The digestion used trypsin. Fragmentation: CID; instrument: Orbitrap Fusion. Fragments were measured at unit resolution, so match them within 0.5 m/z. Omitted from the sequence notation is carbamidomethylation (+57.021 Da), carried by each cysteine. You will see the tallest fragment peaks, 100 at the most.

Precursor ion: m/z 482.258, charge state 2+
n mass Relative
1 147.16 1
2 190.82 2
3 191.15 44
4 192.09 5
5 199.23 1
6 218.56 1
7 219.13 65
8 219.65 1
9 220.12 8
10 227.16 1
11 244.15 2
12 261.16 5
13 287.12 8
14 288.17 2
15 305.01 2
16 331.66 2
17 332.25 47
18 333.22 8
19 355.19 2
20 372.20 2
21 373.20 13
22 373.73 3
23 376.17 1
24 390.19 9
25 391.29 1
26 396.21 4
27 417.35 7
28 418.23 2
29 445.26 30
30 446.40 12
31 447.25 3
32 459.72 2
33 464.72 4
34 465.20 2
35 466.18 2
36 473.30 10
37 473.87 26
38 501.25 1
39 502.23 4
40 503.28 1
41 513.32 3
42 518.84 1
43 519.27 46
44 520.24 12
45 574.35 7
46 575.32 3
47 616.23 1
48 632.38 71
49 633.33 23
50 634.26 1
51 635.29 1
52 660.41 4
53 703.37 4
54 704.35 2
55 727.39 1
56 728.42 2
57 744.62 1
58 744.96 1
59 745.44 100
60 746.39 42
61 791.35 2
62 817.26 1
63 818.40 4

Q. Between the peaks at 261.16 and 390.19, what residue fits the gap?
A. The distance between the peaks is 129.03, which fits the residue mass of glutamate (E), 129.04.

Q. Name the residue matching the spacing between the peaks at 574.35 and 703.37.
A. Subtraction gives 129.02, which matches the residue mass of glutamate (E) (129.04).

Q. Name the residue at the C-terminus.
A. K (lysine).

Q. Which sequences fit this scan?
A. AFLIEENK - 99%

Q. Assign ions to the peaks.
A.
261.16  y2
390.19  y3
519.27  y4
632.38  y5
745.44  y6
219.13  b2
332.25  b3
445.26  b4
574.35  b5
703.37  b6
372.20  y3-H2O
502.23  y4-NH3
191.15  a2
417.35  a4
373.20  y3-NH3 or y6^2+
473.30  p-H2O^2+
391.29  y3 iso1
446.40  b4 iso1
503.28  y4-NH3 iso1
520.24  y4 iso1
575.32  b5 iso1
633.33  y5 iso1
704.35  b6 iso1
746.39  y6 iso1

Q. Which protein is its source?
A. 60S ribosomal protein L34 (AB1Y20_004793, A0AB34J077), residues 94 to 101.

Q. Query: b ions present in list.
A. b2, b3, b4, b5 and b6.

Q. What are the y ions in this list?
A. y2, y3, y4, y5 and y6.